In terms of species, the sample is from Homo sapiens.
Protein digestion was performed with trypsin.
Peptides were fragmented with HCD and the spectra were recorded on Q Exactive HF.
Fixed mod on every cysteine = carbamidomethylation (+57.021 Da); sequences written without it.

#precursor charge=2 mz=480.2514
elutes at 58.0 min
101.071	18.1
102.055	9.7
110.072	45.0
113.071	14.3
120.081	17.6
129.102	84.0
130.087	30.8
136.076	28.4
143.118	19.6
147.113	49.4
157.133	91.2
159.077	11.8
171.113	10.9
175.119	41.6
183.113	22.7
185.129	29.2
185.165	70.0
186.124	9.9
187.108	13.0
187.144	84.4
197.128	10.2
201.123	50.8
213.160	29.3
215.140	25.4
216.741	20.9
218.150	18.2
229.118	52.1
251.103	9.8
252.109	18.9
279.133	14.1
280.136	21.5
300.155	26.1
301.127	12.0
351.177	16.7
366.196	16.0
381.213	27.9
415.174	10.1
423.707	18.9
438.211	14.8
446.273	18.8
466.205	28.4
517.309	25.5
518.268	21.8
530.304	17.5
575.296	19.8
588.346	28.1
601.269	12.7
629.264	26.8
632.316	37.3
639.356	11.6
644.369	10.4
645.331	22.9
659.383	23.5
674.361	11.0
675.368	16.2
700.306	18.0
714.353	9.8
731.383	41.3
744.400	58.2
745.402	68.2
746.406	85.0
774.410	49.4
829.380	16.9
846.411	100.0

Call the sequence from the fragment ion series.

The precursor m/z of 480.2514 at charge 2+ translates to a neutral mass of 958.488 Da.

For the y series, read from the C-terminus and start from water plus a proton (19.018):
y1 147.113: +128.095 = K
y2 218.150: +71.037 = A
y3 381.213: +163.063 = Y
y4 518.268: +137.055 = H
y5 632.316: +114.048 = N
y6 731.383: +99.067 = V
y7 846.411: +115.028 = D
The whole peptide (MH+) lies 113.08 above the last y ion, matching L/I

Peptide match IDVNHYAK; calc. mass 958.487 Da. These steps cannot tell L from I.

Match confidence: 0.99
Ion assignments: H immonium = 110.072, y1-H2O = 129.102, y1-NH3 = 130.087, Y immonium = 136.076, y1 = 147.113, a2 = 201.123, y2 = 218.150, b2 = 229.118, int(VNH) = 351.177, y6^2 = 366.196, y3 = 381.213, int(NHY) = 415.174, y7^2 = 423.707, int(DVNH) = 466.205, y4 = 518.268, y5 = 632.316, y6-NH3 = 714.353, y6 = 731.383, y7-NH3 = 829.380, y7 = 846.411